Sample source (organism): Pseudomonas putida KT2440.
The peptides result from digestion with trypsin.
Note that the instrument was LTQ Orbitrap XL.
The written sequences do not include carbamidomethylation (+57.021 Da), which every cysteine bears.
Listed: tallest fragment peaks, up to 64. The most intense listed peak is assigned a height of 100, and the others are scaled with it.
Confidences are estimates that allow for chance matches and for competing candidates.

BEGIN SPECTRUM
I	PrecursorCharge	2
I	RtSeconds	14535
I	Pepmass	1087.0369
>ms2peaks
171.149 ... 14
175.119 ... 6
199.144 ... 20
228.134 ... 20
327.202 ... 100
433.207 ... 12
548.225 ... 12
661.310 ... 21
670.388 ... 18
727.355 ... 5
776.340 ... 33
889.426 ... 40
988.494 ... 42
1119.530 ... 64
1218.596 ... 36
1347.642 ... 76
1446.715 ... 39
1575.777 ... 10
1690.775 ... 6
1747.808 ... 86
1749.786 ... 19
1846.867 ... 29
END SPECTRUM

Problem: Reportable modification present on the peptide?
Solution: Nope.

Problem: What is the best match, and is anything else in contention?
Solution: VVQVGDEVEVMVLDIDEER
Conf.: almost certain, 99%

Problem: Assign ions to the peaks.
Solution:
- a2, 171.149
- y1, 175.119
- b2, 199.144
- int(VQ), 228.134
- b3, 327.202
- y3, 433.207
- y4, 548.225
- y5, 661.310
- b7, 727.355
- y6, 776.340
- y7, 889.426
- y8, 988.494
- y9, 1119.530
- y10, 1218.596
- y11, 1347.642
- y12, 1446.715
- y13, 1575.777
- y14, 1690.775
- y15, 1747.808
- y16, 1846.867

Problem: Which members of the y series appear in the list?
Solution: y1, y3, y4, y5, y6, y7, y8, y9, y10, y11, y12, y13, y14, y15 and y16.

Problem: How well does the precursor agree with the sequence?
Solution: -1.3 ppm, based on a calculated m/z of 1087.0383.

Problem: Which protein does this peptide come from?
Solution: 30S ribosomal protein S1 (rpsA, Q88M03), residues 339 to 357.